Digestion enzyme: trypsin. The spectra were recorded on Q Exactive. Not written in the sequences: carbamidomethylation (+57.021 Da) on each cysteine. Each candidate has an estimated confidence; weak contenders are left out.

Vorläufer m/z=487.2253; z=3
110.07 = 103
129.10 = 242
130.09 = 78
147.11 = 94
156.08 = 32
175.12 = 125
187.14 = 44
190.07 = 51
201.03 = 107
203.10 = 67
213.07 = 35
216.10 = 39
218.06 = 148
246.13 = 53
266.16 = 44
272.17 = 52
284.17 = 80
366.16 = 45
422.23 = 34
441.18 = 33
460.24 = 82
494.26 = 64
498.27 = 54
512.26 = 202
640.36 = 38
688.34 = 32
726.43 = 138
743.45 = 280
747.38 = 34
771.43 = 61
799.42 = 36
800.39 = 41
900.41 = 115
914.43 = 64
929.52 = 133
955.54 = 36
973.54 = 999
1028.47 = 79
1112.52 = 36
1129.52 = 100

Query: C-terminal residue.
Lysine, symbol K.

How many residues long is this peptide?
Residue count: 12.

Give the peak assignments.
| m/z | ion |
|---|---|
| 147.11 | y1 +K |
| 284.17 | y2 +H |
| 512.26 | y4 +PM |
| 640.36 | y5 +K |
| 800.39 | y6 +C |
| 914.43 | y7 +N |
| 1028.47 | y8 +N |
| 1129.52 | y9 +T |
| 218.06 | b2 +GC |
| 129.10 | y1-H2O |
| 130.09 | y1-NH3 |
| 266.16 | y2-H2O |
| 494.26 | y4-H2O |
| 190.07 | a2 |
| 366.16 | internal-PMH |
| 110.07 | H immonium |

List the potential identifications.
GCITNNCKPMHK (confidence 0.99)

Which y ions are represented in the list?
y1, y2, y4, y5, y6, y7, y8 and y9.

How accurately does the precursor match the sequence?
Computed m/z 487.2249, giving +0.7 ppm error.

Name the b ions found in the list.
b2.